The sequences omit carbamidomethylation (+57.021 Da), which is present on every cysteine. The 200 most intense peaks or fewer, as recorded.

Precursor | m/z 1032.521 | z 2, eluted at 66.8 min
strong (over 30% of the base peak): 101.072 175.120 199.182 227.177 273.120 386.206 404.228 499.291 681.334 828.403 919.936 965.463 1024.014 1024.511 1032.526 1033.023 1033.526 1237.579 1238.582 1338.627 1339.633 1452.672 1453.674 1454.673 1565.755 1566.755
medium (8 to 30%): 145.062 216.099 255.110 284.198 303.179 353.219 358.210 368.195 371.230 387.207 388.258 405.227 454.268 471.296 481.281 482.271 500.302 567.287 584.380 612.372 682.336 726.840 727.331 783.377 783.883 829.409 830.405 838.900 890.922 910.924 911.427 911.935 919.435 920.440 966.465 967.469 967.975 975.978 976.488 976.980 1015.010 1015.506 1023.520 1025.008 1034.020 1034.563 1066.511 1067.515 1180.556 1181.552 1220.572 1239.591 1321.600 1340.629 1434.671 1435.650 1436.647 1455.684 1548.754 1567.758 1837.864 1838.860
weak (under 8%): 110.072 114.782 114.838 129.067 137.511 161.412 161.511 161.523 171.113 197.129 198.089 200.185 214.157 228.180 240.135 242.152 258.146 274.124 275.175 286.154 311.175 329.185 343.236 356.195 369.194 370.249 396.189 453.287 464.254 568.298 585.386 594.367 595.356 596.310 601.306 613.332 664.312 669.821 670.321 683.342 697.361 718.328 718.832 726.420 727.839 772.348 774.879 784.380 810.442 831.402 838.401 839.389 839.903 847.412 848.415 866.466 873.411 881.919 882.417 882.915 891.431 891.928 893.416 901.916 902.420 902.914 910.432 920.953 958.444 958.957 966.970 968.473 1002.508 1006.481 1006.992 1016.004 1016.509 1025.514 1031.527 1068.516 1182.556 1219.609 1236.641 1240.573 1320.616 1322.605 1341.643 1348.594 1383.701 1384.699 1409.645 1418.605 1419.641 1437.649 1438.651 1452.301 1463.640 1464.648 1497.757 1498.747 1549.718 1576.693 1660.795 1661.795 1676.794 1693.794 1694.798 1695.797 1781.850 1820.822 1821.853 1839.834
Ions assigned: 175.120: y1 +R; 303.179: y2 +Q; 404.228: y3 +T; 567.287: y4 +Y; 681.334: y5 +N; 828.403: y6 +F; 965.463: y7 +H; 1066.511: y8 +T; 1180.556: y9 +N; 1237.579: y10 +G; 1338.627: y11 +T; 669.821: y11^2; 1452.672: y12 +N; 726.840: y12^2; 1565.755: y13 +I; 783.377: y13^2; 1693.794: y14 +Q; 847.412: y14^2; 890.922: y15^2 +S; 1837.864: y16 +G; 919.435: y16^2; 975.978: y17^2 +L; 227.177: b2 +IL; 284.198: b3 +G; 371.230: b4 +S; 499.291: b5 +Q; 612.372: b6 +I; 726.420: b7 +N; 1236.641: b12; 1383.701: b13 +F; 1497.757: b14 +N; 286.154: y2-17; 664.312: y5-17; 1320.616: y11-18; 1321.600: y11-17; 1434.671: y12-18; 1435.650: y12-17; 718.328: y12-17^2; 1676.794: y14-17; 838.401: y14-18^2; 838.900: y14-17^2; 881.919: y15-18^2; 882.417: y15-17^2; 1820.822: y16-17; 910.432: y16-18^2; 910.924: y16-17^2; 353.219: b4-18; 481.281: b5-18; 594.367: b6-18; 810.442: b8-17; 1219.609: b12-17; 199.182: a2; 343.236: a4; 471.296: a5; 584.380: a6; 1023.520: parent-18^2; 1024.014: parent-17^2; 1032.526: parent^2; 145.062: int(GS); 171.113: int(LG); 198.089: int(SQ-18); 214.157: int(QI-28); 216.099: int(SQ); 240.135: int(LGS-18); 242.152: int(QI); 255.110: int(GSQ-18); 258.146: int(LGS); 273.120: int(GSQ); 311.175: int(SQI-18); 329.185: int(SQI); 356.195: int(QIN); 386.206: int(LGSQ); 101.072: imm(Q); 110.072: imm(H); 200.185: a2+i; 228.180: b2+i; 274.124: int(GSQ)+i; 387.207: int(LGSQ)+i; 405.227: y3+i; 585.386: a6+i; 670.321: y11^2+i; 682.336: y5+i; 683.342: y5+2i; 718.832: y12-17^2+i; 783.883: y13^2+i; 784.380: y13^2+2i; 829.409: y6+i; 882.915: y15-17^2+i; 891.431: y15^2+i; 891.928: y15^2+2i; 911.427: y16-17^2+i; 911.935: y16-17^2+2i; 919.936: y16^2+i; 920.440: y16^2+2i; 966.465: y7+i; 967.469: y7+2i; 968.473: y7+3i; 1024.511: parent-17^2+i; 1025.008: parent-17^2+2i; 1025.514: parent-17^2+3i; 1033.023: parent^2+i; 1033.526: parent^2+2i; 1034.020: parent^2+3i; 1067.515: y8+i; 1068.516: y8+2i; 1181.552: y9+i; 1182.556: y9+2i; 1238.582: y10+i; 1239.591: y10+2i; 1322.605: y11-17+i; 1339.633: y11+i; 1340.629: y11+2i; 1341.643: y11+3i; 1384.699: b13+i; 1436.647: y12-17+i; 1437.649: y12-17+2i; 1438.651: y12-17+3i; 1453.674: y12+i; 1454.673: y12+2i; 1455.684: y12+3i; 1498.747: b14+i; 1566.755: y13+i; 1567.758: y13+2i; 1694.798: y14+i; 1695.797: y14+2i; 1838.860: y16+i
Peptide: ILGSQINTGNTHFNYTQR
Match probability: 99%
PTMs: none
Calculated monoisotopic mass: 2063.0185 Da
Bonds covered: 17 of 17
Neutral mass: 2063.027 Da
Order not fixed by the main ion series: none

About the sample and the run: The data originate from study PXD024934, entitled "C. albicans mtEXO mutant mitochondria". Derived from Candida albicans. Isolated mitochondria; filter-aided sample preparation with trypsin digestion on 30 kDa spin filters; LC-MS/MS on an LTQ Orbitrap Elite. The peptides come from proteins digested with trypsin. Instrument and fragmentation method: LTQ Orbitrap Elite, HCD.